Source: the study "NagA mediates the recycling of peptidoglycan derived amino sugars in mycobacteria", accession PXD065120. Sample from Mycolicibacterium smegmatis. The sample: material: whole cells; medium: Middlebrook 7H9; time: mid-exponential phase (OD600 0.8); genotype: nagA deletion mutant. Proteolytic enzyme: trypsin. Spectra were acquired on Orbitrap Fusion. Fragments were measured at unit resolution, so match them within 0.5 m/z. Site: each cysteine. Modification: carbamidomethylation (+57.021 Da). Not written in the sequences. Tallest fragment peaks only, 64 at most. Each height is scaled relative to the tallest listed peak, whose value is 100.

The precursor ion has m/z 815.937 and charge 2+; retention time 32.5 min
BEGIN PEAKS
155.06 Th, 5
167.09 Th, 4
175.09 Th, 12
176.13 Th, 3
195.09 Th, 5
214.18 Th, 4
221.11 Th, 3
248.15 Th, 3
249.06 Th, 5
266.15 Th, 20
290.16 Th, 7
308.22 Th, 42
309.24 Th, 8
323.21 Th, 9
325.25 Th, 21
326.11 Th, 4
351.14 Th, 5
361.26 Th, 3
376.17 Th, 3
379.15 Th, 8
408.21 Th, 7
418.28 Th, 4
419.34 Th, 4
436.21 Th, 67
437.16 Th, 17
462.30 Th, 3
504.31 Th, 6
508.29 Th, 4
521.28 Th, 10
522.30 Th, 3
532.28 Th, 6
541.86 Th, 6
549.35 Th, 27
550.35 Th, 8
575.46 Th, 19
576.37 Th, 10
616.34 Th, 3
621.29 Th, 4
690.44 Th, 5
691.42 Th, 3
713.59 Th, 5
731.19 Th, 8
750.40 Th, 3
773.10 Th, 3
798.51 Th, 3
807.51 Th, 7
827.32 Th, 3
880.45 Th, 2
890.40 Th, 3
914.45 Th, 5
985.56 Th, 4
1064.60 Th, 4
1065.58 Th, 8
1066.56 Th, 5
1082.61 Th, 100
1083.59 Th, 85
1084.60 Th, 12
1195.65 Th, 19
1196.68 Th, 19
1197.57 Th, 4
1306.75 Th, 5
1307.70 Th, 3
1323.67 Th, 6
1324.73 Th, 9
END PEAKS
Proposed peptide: LGHQIPASHDLSSLR - 99%
Modifications: none; Formula: C70H115N23O22; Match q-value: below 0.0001; Precursor neutral mass: 1629.859 Da
Fragment annotation:
BEGIN PEAKS
155.06 Th, 5 "unknown"
167.09 Th, 4 "unknown"
175.09 Th, 12 "y1+"
176.13 Th, 3 "unknown"
195.09 Th, 5 "unknown"
214.18 Th, 4 "unknown"
221.11 Th, 3 "unknown"
248.15 Th, 3 "unknown"
249.06 Th, 5 "unknown"
266.15 Th, 20 "unknown"
290.16 Th, 7 "b3-H2O+"
308.22 Th, 42 "b3+"
309.24 Th, 8 "unknown"
323.21 Th, 9 "unknown"
325.25 Th, 21 "unknown"
326.11 Th, 4 "unknown"
351.14 Th, 5 "unknown"
361.26 Th, 3 "unknown"
376.17 Th, 3 "unknown"
379.15 Th, 8 "unknown"
408.21 Th, 7 "a4+"
418.28 Th, 4 "b4-H2O+"
419.34 Th, 4 "b4-NH3+"
436.21 Th, 67 "b4+"
437.16 Th, 17 "b4+ iso1"
462.30 Th, 3 "y4+"
504.31 Th, 6 "unknown"
508.29 Th, 4 "unknown"
521.28 Th, 10 "a5+"
522.30 Th, 3 "unknown"
532.28 Th, 6 "b5-NH3+"
541.86 Th, 6 "y10++"
549.35 Th, 27 "b5+"
550.35 Th, 8 "b5+ iso1"
575.46 Th, 19 "y5+"
576.37 Th, 10 "y5+ iso1"
616.34 Th, 3 "unknown"
621.29 Th, 4 "unknown"
690.44 Th, 5 "y6+"
691.42 Th, 3 "y6+ iso1"
713.59 Th, 5 "unknown"
731.19 Th, 8 "y13++"
750.40 Th, 3 "unknown"
773.10 Th, 3 "unknown"
798.51 Th, 3 "unknown"
807.51 Th, 7 "unknown"
827.32 Th, 3 "unknown"
880.45 Th, 2 "unknown"
890.40 Th, 3 "unknown"
914.45 Th, 5 "y8+"
985.56 Th, 4 "y9+"
1064.60 Th, 4 "y10-H2O+"
1065.58 Th, 8 "y10-NH3+"
1066.56 Th, 5 "y10-NH3+ iso1"
1082.61 Th, 100 "y10+"
1083.59 Th, 85 "y10+ iso1"
1084.60 Th, 12 "unknown"
1195.65 Th, 19 "y11+"
1196.68 Th, 19 "unknown"
1197.57 Th, 4 "unknown"
1306.75 Th, 5 "y12-NH3+"
1307.70 Th, 3 "y12-NH3+ iso1"
1323.67 Th, 6 "y12+"
1324.73 Th, 9 "unknown"
END PEAKS